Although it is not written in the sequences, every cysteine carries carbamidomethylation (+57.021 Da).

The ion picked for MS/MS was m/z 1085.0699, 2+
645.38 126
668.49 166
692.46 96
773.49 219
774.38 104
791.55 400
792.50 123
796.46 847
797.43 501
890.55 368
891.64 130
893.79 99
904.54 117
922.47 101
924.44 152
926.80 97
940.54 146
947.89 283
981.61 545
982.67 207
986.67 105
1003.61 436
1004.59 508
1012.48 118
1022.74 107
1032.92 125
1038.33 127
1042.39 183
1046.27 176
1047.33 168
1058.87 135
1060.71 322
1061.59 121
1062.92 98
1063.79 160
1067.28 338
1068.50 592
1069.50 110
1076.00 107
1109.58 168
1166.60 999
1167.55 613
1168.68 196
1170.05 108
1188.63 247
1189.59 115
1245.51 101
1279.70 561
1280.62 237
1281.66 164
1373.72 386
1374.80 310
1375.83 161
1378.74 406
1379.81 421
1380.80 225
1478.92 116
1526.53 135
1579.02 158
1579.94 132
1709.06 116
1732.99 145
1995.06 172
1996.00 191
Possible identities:
1. FKGEETVVIGQGKPYVFDR [0.99]
Modifications: none; Chemical formula: C100H153N25O29; Calculated mass: 2168.1266 Da; Error: -0.6 ppm; Explained intensity: 65%; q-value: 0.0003; Observed mass: 2168.125 Da; Residues whose order the peaks leave open: F1-E5, P14-V16
Peak assignments: {"1166.60": "y10", "796.46": "y6", "1167.55": "y10 M+1", "1279.70": "y11", "981.61": "y8", "797.43": "y6 M+1", "1003.61": "b9", "1379.81": "y12 M+1", "1378.74": "y12", "791.55": "b7", "1373.72": "b13", "890.55": "b8", "1060.71": "b10", "1374.80": "b13 M+1", "1188.63": "b11", "1280.62": "y11 M+1", "773.49": "b7-H2O", "982.67": "y8 M+1", "1996.00": "b18 M+1", "1995.06": "b18", "1109.58": "y9", "1579.02": "y14", "924.44": "y7", "940.54": "b17²⁺", "1732.99": "b16", "1579.94": "y14 M+1", "891.64": "b8 M+1", "792.50": "b7 M+1", "1061.59": "b10 M+1", "1189.59": "b11 M+1", "1076.00": "prec-H2O²⁺", "986.67": "b9-NH3", "692.46": "b6"}

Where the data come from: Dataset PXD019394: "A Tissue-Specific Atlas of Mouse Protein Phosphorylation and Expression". Species: Mus musculus. The sample: run type: fraction series; material: brain; extract: whole proteome, in-gel tryptic digest; fraction: 4. Proteins were digested with trypsin. Fragmentation was carried out by CID, with LTQ Orbitrap as the instrument. Fragment masses are of low resolution, good to about 0.5 m/z.